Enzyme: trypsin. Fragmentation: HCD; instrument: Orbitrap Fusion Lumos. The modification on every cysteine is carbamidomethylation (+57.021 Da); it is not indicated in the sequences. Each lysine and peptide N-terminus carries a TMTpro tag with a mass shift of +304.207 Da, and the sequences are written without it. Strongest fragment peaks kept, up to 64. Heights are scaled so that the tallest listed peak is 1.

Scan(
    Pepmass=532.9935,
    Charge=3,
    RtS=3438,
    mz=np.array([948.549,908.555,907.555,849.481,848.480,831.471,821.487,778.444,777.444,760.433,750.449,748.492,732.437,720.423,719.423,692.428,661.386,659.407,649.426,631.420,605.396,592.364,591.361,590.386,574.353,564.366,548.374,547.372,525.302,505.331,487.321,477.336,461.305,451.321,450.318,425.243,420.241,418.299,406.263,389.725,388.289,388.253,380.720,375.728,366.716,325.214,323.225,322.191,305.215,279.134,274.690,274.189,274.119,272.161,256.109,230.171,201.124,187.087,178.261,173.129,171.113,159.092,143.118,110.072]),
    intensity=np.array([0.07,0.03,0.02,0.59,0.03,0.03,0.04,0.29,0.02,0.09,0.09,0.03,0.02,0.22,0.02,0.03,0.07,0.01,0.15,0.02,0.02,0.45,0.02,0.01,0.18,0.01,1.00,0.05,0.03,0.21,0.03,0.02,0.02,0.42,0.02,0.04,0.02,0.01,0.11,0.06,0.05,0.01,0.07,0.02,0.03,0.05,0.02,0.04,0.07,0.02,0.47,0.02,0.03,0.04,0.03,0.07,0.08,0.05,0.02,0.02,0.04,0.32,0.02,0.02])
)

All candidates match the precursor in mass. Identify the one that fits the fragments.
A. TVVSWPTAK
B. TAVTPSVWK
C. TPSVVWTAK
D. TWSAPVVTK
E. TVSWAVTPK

E, i.e. TVSWAVTPK.

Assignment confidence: 99%
What each peak is:
143.12,AV-CO internal
159.09,immonium W
171.11,AV internal
173.13,VT-CO internal
201.12,VT internal
256.11,SW-H2O internal
272.16,AVT internal
274.12,SW internal
274.69,y2++
305.22,intact tag
325.21,y3++
406.26,b1
451.32,y1
477.34,a2
487.32,b2-H2O
505.33,b2
548.37,y2
564.37,a3
574.35,b3-H2O
592.36,b3
649.43,y3
748.49,y4
750.45,a4
760.43,b4-H2O
778.44,b4
821.49,a5
831.47,b5-H2O
849.48,b5
948.55,b6